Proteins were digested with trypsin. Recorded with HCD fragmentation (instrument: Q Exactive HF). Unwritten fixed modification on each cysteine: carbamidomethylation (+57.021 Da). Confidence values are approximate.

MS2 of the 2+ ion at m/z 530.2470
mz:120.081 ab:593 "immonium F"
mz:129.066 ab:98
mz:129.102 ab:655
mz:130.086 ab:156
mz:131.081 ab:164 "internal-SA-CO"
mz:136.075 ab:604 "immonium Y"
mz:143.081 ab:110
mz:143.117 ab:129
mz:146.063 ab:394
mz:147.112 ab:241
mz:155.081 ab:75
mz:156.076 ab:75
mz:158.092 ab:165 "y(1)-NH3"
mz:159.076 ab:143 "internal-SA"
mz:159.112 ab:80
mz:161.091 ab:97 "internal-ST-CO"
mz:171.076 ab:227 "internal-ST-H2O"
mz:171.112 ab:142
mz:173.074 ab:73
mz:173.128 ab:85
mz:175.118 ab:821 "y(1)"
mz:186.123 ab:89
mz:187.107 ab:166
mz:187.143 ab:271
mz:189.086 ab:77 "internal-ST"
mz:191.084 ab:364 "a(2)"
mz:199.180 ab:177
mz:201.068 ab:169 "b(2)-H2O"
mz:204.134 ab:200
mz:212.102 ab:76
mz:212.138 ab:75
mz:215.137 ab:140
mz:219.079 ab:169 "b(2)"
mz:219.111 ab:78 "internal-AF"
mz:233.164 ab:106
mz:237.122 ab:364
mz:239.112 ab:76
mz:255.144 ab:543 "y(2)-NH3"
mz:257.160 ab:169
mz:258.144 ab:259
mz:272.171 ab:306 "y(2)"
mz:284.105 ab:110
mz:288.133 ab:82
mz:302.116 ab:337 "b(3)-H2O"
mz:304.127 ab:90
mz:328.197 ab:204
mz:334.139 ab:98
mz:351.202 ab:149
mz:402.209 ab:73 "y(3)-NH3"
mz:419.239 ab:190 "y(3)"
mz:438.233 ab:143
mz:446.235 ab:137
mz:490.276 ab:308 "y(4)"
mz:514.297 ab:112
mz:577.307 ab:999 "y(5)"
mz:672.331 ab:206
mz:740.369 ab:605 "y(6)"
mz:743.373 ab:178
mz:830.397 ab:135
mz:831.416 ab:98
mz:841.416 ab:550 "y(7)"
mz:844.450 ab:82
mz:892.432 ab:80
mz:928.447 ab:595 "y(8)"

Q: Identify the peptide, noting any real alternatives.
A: MSTYSAFPR 99%

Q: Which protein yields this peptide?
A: Baculoviral IAP repeat-containing protein 2 (Birc2, Q62210), residues 50 to 58.

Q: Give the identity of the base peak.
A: The peak at m/z 577.307 is the ion y(5), which here means the last 5 residues (SAFPR), charge 1+.